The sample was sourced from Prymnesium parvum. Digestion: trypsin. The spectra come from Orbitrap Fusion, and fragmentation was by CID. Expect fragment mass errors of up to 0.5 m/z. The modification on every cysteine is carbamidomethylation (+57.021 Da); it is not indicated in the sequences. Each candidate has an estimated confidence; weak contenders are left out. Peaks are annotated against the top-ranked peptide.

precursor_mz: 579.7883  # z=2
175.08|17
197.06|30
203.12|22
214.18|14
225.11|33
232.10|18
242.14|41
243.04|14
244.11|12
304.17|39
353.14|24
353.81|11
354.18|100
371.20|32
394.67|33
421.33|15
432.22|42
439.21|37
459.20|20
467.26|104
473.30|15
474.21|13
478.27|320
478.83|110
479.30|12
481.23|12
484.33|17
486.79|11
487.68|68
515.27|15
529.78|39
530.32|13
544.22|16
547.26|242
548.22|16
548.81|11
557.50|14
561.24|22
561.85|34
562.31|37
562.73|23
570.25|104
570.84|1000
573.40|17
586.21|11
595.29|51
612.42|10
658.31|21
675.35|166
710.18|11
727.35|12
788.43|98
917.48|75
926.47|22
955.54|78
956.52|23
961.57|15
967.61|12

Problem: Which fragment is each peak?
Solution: 304.17 [y2], 432.22 [y3], 547.26 [y4], 675.35 [y5], 788.43 [y6], 394.67 [y6^2+], 917.48 [y7], 242.14 [b2], 371.20 [b3], 658.31 [y5-NH3], 225.11 [b2-NH3], 353.14 [b3-H2O], 354.18 [b3-NH3], 467.26 [b4-NH3], 595.29 [b5-NH3], 570.84 [p-H2O^2+], 548.22 [y4 isotope]

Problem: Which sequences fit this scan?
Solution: QLELQDQER
Chance of being right: 0.99
Alternatives: -

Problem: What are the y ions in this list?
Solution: y2, y3, y4, y5, y6 and y7.

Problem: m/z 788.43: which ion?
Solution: m/z 788.43 is identified as y6, representing the last 6 residues (LQDQER), charge 1+.

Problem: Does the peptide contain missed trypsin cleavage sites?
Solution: Count: 0.

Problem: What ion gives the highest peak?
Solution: Peak m/z 570.84 -> p-H2O^2+: the whole peptide after loss of water.